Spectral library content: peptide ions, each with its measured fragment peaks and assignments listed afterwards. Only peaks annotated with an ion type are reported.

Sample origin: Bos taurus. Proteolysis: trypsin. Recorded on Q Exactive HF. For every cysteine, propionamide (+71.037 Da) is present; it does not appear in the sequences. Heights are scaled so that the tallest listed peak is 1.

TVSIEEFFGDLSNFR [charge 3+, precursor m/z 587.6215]
peak(173.129, 1.000) = a2; peak(175.119, 0.368) = y1; peak(201.124, 0.644) = b2; peak(229.118, 0.168) = int DL; peak(259.092, 0.133) = int EE; peak(270.146, 0.124) = b3-18; peak(320.124, 0.177) = int FGD; peak(459.211, 0.162) = int SIEE
peak(512.276, 0.144) = b5-18; peak(523.262, 0.839) = y4; peak(636.345, 0.585) = y5; peak(751.370, 0.336) = y6; peak(808.394, 0.836) = y7; peak(955.461, 0.219) = y8
Estimated confidence: 99%

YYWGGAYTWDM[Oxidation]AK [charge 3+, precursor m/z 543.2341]
peak(129.103, 0.158) = y1-18; peak(130.086, 0.051) = y1-17; peak(136.076, 1.000) = Y immonium; peak(147.112, 0.088) = y1; peak(159.092, 0.293) = W immonium; peak(201.123, 0.042) = y2-17; peak(218.150, 0.032) = y2; peak(299.139, 0.187) = a2
peak(301.187, 0.046) = y3-64; peak(325.137, 0.052) = y5-17^2+; peak(327.133, 0.049) = b2; peak(365.183, 0.045) = y3; peak(416.215, 0.055) = y4-64; peak(480.208, 0.123) = y4; peak(602.294, 0.061) = y5-64; peak(666.289, 0.158) = y5
peak(670.292, 0.035) = a6; peak(698.284, 0.039) = b6; peak(703.339, 0.075) = y6-64; peak(767.338, 0.089) = y6
Estimated confidence: 99%